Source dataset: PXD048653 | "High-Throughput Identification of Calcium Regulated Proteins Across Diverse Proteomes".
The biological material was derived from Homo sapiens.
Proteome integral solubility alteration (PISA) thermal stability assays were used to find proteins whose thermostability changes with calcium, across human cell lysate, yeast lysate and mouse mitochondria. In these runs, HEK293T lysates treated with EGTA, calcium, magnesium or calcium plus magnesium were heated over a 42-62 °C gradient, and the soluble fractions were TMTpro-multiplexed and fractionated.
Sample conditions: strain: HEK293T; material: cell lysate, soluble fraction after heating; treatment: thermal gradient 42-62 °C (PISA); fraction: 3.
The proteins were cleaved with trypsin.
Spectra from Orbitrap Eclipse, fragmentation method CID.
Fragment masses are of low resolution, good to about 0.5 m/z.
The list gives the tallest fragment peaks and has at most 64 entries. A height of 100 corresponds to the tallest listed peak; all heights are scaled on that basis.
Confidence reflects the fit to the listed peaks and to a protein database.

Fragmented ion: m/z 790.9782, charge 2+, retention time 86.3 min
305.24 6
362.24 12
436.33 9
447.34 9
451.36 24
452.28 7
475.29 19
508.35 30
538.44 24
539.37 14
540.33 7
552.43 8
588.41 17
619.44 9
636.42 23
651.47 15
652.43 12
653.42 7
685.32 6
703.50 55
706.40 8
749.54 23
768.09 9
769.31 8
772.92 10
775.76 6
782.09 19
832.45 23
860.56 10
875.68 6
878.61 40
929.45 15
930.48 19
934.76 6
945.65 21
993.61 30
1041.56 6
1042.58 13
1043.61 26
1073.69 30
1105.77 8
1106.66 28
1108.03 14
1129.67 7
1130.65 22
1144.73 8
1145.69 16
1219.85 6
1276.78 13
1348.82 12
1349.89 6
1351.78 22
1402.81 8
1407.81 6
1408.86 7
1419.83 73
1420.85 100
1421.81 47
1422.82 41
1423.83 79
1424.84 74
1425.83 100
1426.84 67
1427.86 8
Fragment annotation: y1 +K[+304.2071] at 451.36, y2 +G at 508.35, y3 +Q at 636.42, y4 +L at 749.54, y5 +E at 878.61, y6 +D at 993.61, y7 +I at 1106.66, y8 +I at 1219.85, b1 +[+304.2071]-G at 362.24, b2 +I at 475.29, b3 +I at 588.41, b4 +D at 703.50, b5 +E at 832.45, b6 +L at 945.65, b7 +Q at 1073.69, b8 +G at 1130.65, y3-NH3 at 619.44, y5-H2O at 860.56, b4-H2O at 685.32, a2 at 447.34, p-H2O++ at 782.09, y1 M+1 at 452.28
What it could be: {"[+304.2071]-GIIDELQGK[+304.2071]": "99%"}
PTMs: a TMTpro tag on the N-terminus and a TMTpro tag on K9
Elemental formula: C58[13C]14H123N13[15N]4O21
Theoretical neutral mass: 1579.9431 Da
Precursor mass error: -0.8 ppm
Bond coverage: 8 of 8
Taxon: Homo sapiens